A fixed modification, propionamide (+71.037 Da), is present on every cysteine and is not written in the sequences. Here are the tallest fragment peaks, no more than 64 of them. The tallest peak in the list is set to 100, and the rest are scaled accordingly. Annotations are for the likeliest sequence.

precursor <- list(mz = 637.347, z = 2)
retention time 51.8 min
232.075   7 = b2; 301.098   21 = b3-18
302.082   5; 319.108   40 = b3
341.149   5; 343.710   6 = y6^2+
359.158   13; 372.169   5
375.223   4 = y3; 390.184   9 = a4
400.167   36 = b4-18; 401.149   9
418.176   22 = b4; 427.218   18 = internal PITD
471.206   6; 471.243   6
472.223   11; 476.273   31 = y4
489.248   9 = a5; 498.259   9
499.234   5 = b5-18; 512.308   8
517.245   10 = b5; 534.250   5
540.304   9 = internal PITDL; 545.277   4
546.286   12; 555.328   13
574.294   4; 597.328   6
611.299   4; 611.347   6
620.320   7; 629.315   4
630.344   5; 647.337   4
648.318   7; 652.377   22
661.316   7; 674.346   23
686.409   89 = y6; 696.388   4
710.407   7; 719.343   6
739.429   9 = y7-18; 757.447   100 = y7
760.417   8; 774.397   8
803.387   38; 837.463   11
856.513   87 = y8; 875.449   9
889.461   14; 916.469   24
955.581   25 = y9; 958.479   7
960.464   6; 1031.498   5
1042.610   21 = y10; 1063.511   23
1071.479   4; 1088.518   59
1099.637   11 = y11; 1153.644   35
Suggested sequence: CGSVVAPITDLK
Estimated confidence: very high, 99%
Modifications: only the fixed ones
Monoisotopic mass: 1272.6748 Da
Backbone bonds with an ion: 8 of 11
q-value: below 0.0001
Protein match: Inactive dipeptidyl peptidase 10 (DPP10, Q8N608)
Protein positions: 670-681
Precursor neutral mass: 1272.679 Da
Residues the ladder does not order: P7-I8, D10-K12
Likely co-fragmented peptide: SVGDIEQELER [z=2] - b4 359.16, y4 546.29, y5 674.35, y6 803.39, y7 916.47, y8 1031.50, y9 1088.52

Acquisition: Source species: Homo sapiens. Experimental condition: material: cerebral cortex; clinical group: chronic traumatic encephalopathy; extract: sarkosyl-insoluble fraction. The protein sample was treated with trypsin for digestion. Source instrument: timsTOF Pro.